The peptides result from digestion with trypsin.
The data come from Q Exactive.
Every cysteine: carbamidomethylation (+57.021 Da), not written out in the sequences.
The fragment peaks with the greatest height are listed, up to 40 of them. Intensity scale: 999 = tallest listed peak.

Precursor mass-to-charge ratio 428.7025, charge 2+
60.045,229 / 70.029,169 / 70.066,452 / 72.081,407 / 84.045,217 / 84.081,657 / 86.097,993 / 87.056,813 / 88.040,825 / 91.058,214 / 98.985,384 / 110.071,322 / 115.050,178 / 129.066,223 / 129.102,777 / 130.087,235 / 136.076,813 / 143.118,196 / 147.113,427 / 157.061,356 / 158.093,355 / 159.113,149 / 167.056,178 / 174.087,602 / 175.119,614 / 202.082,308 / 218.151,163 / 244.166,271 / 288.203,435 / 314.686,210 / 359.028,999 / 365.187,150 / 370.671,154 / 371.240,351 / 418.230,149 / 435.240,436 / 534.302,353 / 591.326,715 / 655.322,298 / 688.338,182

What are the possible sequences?
NSGYM(ox)LR
How sure: very high

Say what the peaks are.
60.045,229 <imm. S> / 70.029,169 <unassigned> / 70.066,452 <unassigned> / 72.081,407 <unassigned> / 84.045,217 <unassigned> / 84.081,657 <unassigned> / 86.097,993 <imm. L/I> / 87.056,813 <a1> / 88.040,825 <unassigned> / 91.058,214 <unassigned> / 98.985,384 <unassigned> / 110.071,322 <unassigned> / 115.050,178 <unassigned> / 129.066,223 <unassigned> / 129.102,777 <unassigned> / 130.087,235 <unassigned> / 136.076,813 <imm. Y> / 143.118,196 <unassigned> / 147.113,427 <unassigned> / 157.061,356 <unassigned> / 158.093,355 <y1-NH3> / 159.113,149 <unassigned> / 167.056,178 <unassigned> / 174.087,602 <a2> / 175.119,614 <y1> / 202.082,308 <b2> / 218.151,163 <unassigned> / 244.166,271 <unassigned> / 288.203,435 <y2> / 314.686,210 <unassigned> / 359.028,999 <unassigned> / 365.187,150 <unassigned> / 370.671,154 <unassigned> / 371.240,351 <y3-CH4SO> / 418.230,149 <unassigned> / 435.240,436 <y3> / 534.302,353 <y4-CH4SO> / 591.326,715 <y5-CH4SO> / 655.322,298 <y5> / 688.338,182 <unassigned>